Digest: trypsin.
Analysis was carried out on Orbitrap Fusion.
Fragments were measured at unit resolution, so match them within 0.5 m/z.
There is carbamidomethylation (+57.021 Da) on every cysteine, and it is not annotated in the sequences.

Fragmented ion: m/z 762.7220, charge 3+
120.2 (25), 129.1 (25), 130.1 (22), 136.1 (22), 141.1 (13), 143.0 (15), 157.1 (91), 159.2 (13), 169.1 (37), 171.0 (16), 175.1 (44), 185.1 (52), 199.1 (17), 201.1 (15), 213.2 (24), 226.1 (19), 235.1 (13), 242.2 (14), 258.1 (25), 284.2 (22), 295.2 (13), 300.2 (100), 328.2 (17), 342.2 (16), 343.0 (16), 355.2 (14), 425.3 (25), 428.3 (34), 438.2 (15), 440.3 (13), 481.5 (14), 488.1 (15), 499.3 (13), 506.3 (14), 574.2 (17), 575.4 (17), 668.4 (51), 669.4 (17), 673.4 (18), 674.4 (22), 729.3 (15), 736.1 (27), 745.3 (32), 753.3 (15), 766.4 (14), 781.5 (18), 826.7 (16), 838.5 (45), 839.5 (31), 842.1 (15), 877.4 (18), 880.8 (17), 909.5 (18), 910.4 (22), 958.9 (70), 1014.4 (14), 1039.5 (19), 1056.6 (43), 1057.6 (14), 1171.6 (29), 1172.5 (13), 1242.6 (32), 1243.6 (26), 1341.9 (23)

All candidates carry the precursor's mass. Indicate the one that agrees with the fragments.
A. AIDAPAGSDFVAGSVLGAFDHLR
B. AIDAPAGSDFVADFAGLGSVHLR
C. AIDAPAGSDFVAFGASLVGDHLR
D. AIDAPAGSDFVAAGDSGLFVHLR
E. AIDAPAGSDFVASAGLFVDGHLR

B fits best. Matched b and y ion counts: 13 for A, 15 for B, 12 for C, 13 for D and 12 for E.

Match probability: 99%
Fragment annotation: immonium F = 120.2; a2 or y1-H2O = 157.1; y1 = 175.1; b2 = 185.1; y3^2 = 213.2; b3 = 300.2; y3 = 425.3; y4-H2O = 506.3; y6 = 668.4; y6 isotope = 669.4; y14-H2O^2 = 736.1; y14^2 = 745.3; b16^2 = 753.3; y7 = 781.5; y8 = 838.5; y8 isotope = 839.5; y9 = 909.5; y18^2 = 910.4; y19^2 = 958.9; y10-NH3 = 1039.5; y10 = 1056.6; y10 isotope = 1057.6; y11 = 1171.6; y11 isotope = 1172.5; y12 = 1242.6; y12 isotope = 1243.6